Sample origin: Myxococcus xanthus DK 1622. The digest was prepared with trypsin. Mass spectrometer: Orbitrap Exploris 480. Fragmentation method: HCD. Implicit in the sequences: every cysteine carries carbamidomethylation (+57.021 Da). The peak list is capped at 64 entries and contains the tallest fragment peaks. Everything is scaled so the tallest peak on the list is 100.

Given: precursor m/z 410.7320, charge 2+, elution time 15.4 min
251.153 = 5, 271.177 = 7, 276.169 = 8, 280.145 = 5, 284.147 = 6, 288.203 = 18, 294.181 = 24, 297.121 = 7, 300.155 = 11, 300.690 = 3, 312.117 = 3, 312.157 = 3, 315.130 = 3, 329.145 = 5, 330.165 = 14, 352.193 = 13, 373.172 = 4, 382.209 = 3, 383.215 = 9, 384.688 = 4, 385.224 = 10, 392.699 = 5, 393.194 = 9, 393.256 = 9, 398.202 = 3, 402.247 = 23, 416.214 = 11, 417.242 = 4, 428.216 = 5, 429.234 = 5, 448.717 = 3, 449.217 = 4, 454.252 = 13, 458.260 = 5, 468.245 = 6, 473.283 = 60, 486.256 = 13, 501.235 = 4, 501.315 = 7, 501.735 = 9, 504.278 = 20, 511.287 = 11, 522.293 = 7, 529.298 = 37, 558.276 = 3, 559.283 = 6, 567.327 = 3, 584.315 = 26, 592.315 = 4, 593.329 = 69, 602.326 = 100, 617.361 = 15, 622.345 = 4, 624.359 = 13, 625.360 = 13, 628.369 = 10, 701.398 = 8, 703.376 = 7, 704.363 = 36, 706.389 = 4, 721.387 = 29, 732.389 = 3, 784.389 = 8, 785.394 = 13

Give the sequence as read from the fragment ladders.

The uncharged mass of the precursor at m/z 410.7320 (2+) is 819.449 Da.

y ions read from the C-terminal end; the starting point is water plus a proton (19.018):
y2 294.181: +275.163 = a gap consistent with F + K
y3 393.256: +99.075 = V
y4 522.293: +129.037 = E
y5 593.329: +71.036 = A
y6 721.387: +128.058 = Q
Delta (MH+ - last y): 99.07 = V

Together the steps give VQAEV(275.163 Da), with each open stretch written as its mass.

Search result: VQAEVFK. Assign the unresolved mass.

Gap 275.163 -> FK (275.163)
The peptide's calculated mass is 819.449 Da.

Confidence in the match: 99%
Identified fragments:
mz,ion
271.177,a3
276.169,y2-H2O
294.181,y2
300.155,int. AEV
329.145,int. QAE
352.193,y6-H2O 2+
393.256,y3
428.216,b4
504.278,y4-H2O
522.293,y4
593.329,y5
703.376,y6-H2O
704.363,y6-NH3
721.387,y6